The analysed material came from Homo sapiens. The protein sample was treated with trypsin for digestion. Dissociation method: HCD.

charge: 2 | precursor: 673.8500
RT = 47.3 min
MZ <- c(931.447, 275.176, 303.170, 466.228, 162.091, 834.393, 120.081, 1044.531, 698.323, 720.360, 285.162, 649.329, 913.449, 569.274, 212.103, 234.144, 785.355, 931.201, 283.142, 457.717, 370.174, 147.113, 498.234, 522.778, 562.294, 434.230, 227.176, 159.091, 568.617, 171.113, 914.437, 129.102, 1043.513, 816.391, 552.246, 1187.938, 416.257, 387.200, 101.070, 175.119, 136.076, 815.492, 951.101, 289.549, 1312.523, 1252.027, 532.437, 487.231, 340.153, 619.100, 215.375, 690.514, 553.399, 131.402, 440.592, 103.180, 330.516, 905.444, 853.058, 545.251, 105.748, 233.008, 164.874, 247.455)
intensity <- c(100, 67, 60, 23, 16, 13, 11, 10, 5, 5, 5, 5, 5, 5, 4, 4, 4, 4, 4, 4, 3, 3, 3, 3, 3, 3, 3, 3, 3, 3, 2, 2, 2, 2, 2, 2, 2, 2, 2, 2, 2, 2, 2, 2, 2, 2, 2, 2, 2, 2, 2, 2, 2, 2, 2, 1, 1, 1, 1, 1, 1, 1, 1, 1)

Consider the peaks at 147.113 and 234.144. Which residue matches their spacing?
The gap comes to 87.031. The residue that fits is serine (S), residue mass 87.032.

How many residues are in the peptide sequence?
Length: 12 residues.

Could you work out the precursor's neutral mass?
1345.685 Da, which is the difference m/z − 1.00728 multiplied by 2.

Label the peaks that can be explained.
147.113  y1
234.144  y2
434.230  y4
720.360  y7
834.393  y8
931.447  y9
466.228  y9^2
1044.531  y10
522.778  y10^2
303.170  b2
416.257  b3
129.102  y1-H2O
545.251  y5-NH3
816.391  y8-H2O
913.449  y9-H2O
914.437  y9-NH3
457.717  y9-NH3^2
285.162  b2-H2O
162.091  a1
275.176  a2
212.103  int PN
227.176  int LI
283.142  int PNA
370.174  int PNAS
498.234  int PNASQ
101.070  imm. Q
120.081  imm. F

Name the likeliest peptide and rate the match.
(+42.01)-FLIPNASQAESK
Confidence: 99%

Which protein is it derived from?
14-3-3 protein zeta/delta (YWHAZ, P63104), residues 104 to 115.

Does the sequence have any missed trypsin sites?
It has none.

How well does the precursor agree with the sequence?
With a calculated m/z of 673.8512, the error comes to -1.7 ppm.